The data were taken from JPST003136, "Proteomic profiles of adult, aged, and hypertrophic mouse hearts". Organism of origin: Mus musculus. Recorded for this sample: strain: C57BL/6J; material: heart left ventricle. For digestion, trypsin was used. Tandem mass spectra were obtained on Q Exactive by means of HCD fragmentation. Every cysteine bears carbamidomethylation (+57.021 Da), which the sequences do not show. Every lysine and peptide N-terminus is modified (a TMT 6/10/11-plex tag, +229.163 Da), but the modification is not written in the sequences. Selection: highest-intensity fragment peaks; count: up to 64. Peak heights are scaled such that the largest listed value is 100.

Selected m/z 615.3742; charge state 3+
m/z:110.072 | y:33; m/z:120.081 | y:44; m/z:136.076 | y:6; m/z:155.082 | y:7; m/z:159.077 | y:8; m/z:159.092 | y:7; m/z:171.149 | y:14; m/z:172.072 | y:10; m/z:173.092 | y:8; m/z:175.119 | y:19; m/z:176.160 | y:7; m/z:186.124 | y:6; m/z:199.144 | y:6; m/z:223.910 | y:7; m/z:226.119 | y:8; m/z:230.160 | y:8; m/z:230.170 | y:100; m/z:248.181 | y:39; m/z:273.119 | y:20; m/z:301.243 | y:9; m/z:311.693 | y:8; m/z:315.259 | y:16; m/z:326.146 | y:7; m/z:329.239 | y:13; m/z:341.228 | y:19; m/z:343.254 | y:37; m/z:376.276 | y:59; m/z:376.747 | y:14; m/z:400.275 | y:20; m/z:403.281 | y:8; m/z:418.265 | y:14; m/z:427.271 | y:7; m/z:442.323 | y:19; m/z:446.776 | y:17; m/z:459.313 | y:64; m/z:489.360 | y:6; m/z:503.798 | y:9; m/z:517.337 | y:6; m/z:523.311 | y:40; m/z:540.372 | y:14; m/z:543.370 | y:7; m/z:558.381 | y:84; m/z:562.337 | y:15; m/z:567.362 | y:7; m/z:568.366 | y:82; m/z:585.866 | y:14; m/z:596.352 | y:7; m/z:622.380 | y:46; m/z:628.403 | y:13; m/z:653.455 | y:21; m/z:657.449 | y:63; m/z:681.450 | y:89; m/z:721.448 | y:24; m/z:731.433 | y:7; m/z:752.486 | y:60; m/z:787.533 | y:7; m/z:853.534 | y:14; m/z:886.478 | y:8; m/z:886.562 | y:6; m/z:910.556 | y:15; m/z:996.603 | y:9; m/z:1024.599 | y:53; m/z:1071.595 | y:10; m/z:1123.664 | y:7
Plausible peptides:
- LGPALATGNVVVM[Oxidation]K, very high
PTMs: oxidation on M13
Calculated mass: 1843.1007 Da
Share of listed intensity explained: 67%
Protein's organism: Mus musculus
Identified fragments: y1 (376.276), y2 (523.311), y3 (622.380), y3++ (311.693), y4 (721.448), b1 (343.254), b2 (400.275), b4 (568.366), b5 (681.450), b6 (752.486), b7 (853.534), b8 (910.556), b9 (1024.599), b10 (1123.664), y2-CH4SO (459.313), y3-CH4SO (558.381), y4-CH4SO (657.449), a1 (315.259), a4 (540.372), a5 (653.455), a9 (996.603), int(GPA) (226.119), int(TGN) (273.119), cleaved tag (230.170)